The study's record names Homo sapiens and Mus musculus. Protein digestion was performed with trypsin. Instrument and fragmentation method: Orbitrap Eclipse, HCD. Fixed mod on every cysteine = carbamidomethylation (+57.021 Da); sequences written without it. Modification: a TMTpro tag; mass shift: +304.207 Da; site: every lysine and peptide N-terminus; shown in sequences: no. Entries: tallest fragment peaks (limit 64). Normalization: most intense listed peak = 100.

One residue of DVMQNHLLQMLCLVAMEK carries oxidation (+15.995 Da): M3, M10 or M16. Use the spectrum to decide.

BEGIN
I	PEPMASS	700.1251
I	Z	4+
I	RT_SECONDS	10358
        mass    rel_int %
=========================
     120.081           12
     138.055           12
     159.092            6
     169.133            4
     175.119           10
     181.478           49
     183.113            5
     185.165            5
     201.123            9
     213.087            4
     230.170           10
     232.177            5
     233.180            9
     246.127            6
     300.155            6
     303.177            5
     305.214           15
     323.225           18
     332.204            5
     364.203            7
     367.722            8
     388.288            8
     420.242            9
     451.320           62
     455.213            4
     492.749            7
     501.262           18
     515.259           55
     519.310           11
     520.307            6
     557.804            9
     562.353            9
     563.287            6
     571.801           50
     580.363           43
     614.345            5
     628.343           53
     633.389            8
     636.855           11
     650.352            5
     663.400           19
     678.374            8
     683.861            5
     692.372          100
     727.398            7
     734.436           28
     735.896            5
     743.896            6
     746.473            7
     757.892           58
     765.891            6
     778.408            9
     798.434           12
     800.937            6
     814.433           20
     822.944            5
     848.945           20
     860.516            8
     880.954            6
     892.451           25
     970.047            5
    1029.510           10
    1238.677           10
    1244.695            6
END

Position of the modification: M16. Written out: DVMQNHLLQMLCLVAM[Oxidation]EK. Evidence: b10++ at 757.892, y4 at 798.434 and b11++ at 814.433. Fits M16. Does not fit M10. Localization to M16 is in line with b6++ at 515.259, b9++ at 692.372 and b10++ at 757.892; localization to M3 is not.

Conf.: very strong
Peak identities: 692.37 [b9++]; 451.32 [y1]; 757.89 [b10++]; 515.26 [b6++]; 628.34 [b8++]; 571.80 [b7++]; 580.36 [y2]; 734.44 [y4-CH4SO]; 892.45 [b5]; 814.43 [b11++]; 663.40 [y3-CH4SO]; 305.21 [tag ion]; 798.43 [y4]; 519.31 [b2]; 1029.51 [b6]; 420.24 [b1]; 562.35 [y2-H2O]; 778.41 [b4]; 364.20 [y3++]; 727.40 [y3]; 563.29 [b7-NH3++]; 650.35 [b3]; 332.20 [y3-CH4SO++]; 683.86 [b9-NH3++]